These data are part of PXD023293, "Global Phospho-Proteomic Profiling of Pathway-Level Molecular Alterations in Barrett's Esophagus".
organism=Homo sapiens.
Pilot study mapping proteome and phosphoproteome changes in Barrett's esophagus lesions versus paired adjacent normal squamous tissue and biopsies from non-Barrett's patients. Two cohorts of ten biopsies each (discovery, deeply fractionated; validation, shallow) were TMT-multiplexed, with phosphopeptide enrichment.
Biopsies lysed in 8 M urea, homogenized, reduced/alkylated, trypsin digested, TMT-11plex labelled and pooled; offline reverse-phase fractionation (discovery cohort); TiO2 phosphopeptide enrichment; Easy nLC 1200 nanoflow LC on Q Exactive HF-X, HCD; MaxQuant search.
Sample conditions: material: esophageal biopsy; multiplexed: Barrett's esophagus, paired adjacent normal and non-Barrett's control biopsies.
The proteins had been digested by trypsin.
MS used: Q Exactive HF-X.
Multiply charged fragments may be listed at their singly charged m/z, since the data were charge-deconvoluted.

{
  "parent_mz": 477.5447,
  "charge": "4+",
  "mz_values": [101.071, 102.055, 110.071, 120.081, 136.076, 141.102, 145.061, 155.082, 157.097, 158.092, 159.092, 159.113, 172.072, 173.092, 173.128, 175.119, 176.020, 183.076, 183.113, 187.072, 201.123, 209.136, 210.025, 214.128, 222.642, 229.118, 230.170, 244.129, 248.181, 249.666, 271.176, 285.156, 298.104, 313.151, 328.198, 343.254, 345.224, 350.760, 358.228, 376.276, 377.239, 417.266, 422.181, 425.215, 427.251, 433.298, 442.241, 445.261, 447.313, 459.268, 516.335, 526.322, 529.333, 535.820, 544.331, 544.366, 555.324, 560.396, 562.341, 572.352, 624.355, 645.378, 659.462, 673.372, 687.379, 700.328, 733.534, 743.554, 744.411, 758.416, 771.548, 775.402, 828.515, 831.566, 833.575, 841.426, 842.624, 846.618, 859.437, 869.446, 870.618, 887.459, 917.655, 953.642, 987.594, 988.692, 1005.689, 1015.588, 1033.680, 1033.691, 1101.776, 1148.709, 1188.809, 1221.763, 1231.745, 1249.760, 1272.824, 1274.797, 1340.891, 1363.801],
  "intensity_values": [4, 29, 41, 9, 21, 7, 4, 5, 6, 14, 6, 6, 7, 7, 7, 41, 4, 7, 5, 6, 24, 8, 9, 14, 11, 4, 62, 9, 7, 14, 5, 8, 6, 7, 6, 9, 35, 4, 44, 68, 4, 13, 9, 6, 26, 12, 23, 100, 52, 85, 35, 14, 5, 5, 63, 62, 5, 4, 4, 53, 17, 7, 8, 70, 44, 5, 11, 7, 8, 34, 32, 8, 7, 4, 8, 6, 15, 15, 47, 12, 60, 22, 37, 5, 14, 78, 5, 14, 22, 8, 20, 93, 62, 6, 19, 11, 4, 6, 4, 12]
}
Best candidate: [TMT6plex]-IK[TMT6plex]AVYDTNPAK[TMT6plex]
Estimated probability: 99%
Modifications: a TMT 6/10/11-plex tag on the N-terminus, a TMT 6/10/11-plex tag on K2 and a TMT 6/10/11-plex tag on K11
Monoisotopic mass: 1906.1496 Da
Precursor mass error: +0.0 ppm
Intensity explained: 28%
Protein match: Glycolipid transfer protein (GLTP, Q9NZD2)
Residues: 56-66
Measured neutral mass: 1906.150 Da
Order not fixed by the main ion series: none
Ion assignments: b6 1148.709, y1 376.276, y3 544.366, whole tag 230.170, b4 870.618, y2 447.313, b3 771.548, b5 1033.680, imm Y 136.076, b7-H2O 1231.745, a4 842.624, b8 1363.801, b7 1249.760, b1 343.254, a3 743.554, internal-TNP 313.151, a7 1221.763, a5 1005.689, b2++ 350.760